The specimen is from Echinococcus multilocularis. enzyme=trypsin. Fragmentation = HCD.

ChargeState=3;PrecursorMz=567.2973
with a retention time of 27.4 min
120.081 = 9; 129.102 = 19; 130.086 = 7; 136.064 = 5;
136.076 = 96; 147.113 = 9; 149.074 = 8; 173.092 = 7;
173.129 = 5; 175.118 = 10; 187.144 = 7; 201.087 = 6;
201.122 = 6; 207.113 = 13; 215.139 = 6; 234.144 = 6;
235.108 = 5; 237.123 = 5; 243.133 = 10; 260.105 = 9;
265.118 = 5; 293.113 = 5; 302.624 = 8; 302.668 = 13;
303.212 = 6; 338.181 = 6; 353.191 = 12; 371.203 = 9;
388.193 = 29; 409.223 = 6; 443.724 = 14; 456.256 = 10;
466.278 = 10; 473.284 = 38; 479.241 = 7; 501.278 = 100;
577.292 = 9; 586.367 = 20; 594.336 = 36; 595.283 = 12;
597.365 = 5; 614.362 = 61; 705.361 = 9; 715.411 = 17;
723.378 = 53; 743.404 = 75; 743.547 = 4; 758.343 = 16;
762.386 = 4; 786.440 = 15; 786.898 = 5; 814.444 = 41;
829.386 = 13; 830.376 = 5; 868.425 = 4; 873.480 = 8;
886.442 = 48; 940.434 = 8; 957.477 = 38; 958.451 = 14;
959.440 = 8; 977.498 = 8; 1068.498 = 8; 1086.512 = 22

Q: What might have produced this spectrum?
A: RGSSILEAYEQYRK
Match confidence: very high

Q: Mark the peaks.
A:
y1 147.113
y2 303.212
y3 466.278
y4 594.336
y5 723.378
y6 886.442
y6²⁺ 443.724
y7 957.477
y7²⁺ 479.241
y8 1086.512
b4 388.193
b5 501.278
b6 614.362
b7 743.404
b8 814.444
b9 977.498
y1-H2O 129.102
y1-NH3 130.086
y5-H2O 705.361
y5-H2O²⁺ 353.191
y6-H2O 868.425
a5 473.284
a6 586.367
a7 715.411
a8 786.440
int. EA-CO 173.092
int. SI-CO 173.129
int. EA 201.087
int. SI 201.122
int. AY-CO 207.113
int. LE-CO 215.139
int. AY 235.108
int. LE 243.133
int. YE-CO 265.118
int. YE 293.113
imm Y 136.076

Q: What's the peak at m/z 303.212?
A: That peak, m/z 303.212, is y2: the last 2 residues (RK), charge 1+.